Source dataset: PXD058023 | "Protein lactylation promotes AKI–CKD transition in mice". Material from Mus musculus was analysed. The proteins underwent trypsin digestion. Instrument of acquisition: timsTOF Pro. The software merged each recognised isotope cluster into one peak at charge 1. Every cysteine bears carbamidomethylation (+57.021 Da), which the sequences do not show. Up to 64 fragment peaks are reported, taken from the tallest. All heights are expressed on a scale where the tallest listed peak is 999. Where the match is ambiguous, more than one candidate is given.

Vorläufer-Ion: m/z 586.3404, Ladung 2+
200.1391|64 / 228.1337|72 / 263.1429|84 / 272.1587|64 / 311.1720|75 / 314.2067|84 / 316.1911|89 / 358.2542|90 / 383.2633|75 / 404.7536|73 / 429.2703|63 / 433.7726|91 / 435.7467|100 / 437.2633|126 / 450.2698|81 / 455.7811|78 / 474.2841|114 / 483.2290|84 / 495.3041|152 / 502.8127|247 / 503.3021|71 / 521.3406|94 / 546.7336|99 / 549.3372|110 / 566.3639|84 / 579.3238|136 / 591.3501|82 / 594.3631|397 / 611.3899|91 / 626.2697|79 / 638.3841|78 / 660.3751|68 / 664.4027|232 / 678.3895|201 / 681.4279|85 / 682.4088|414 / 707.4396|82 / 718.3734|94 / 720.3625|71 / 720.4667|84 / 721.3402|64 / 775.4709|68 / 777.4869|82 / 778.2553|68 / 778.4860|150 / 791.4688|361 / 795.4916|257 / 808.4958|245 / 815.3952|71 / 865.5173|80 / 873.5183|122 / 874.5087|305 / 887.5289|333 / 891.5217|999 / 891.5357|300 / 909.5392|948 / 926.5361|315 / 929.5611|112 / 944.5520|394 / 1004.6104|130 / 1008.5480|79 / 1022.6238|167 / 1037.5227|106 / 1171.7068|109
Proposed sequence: NIGPLVK[+86.0368]TIM, probability 90%
Molecular formula: C53H94N12O15S; Error: -1.7 ppm; Matched intensity: 43%; Protein match: NADH-ubiquinone oxidoreductase 75 kDa subunit, mitochondrial (Ndufs1, Q91VD9)
Interpreted peaks: 909.5392 = b8; 594.3631 = b6; 944.5520 = y8; 791.4688 = b7-NH3; 887.5289 = y7; 926.5361 = y8-H2O; 891.5357 = b8-H2O; 502.8127 = b9-H2O²⁺; 808.4958 = b7; 1022.6238 = b9; 1004.6104 = b9-H2O; 314.2067 = internal VK[+86.0368]; 263.1429 = y2; 566.3639 = a6; 404.7536 = b7²⁺; 228.1337 = b2; 503.3021 = b9-NH3²⁺; 200.1391 = a2; 429.2703 = internal K[+86.0368]TI